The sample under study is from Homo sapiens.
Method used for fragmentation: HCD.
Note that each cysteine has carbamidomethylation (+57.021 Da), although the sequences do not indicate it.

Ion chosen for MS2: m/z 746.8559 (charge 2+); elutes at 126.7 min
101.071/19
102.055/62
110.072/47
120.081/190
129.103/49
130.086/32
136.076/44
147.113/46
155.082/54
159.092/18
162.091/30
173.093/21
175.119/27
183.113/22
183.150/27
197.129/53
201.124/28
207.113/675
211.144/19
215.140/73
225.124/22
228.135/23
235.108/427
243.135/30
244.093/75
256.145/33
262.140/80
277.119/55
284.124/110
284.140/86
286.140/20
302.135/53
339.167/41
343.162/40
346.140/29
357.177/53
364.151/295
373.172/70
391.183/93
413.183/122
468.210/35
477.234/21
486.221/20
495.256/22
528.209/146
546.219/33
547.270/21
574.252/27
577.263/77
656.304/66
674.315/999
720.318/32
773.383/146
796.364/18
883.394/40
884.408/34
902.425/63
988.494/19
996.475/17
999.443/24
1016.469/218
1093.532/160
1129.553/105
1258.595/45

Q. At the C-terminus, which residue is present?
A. Lysine, symbol K.

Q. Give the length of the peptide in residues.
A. Residue count: 12.

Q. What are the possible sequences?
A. SFQ(deam)INEVPWEDK, 99%

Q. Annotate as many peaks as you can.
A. [(674.32, "y5+"), (207.11, "a2+"), (235.11, "b2+"), (364.15, "b3+"), (1016.47, "y8+"), (120.08, "immonium F"), (773.38, "y6+"), (528.21, "int(PWED)"), (413.18, "int(PWE)"), (1129.55, "y9+"), (391.18, "y3+"), (284.14, "int(PW)"), (262.14, "y2+"), (577.26, "y4+"), (244.09, "int(NE)"), (215.14, "int(Q(deam)I-CO)"), (373.17, "y3-H2O+"), (656.30, "y5-H2O+"), (902.43, "y7+"), (102.06, "immonium E"), (277.12, "int(FQ(deam))"), (357.18, "int(Q(deam)IN)"), (197.13, "int(VP)"), (129.10, "y1-H2O+"), (147.11, "y1+"), (1258.60, "y10+"), (343.16, "int(NEV)"), (884.41, "y7-H2O+"), (256.15, "int(PW-CO)"), (720.32, "b6+"), (130.09, "y1-NH3+"), (243.14, "int(Q(deam)I)"), (346.14, "b3-H2O+"), (574.25, "b5-NH3+"), (999.44, "y8-NH3+"), (228.14, "int(IN)"), (477.23, "b4+"), (486.22, "int(Q(deam)INE)"), (159.09, "immonium W")]

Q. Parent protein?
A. Cystatin-D (CST5, P28325), residues 120 to 131.

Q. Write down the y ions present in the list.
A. y1, y2, y3, y4, y5, y6, y7, y8, y9 and y10.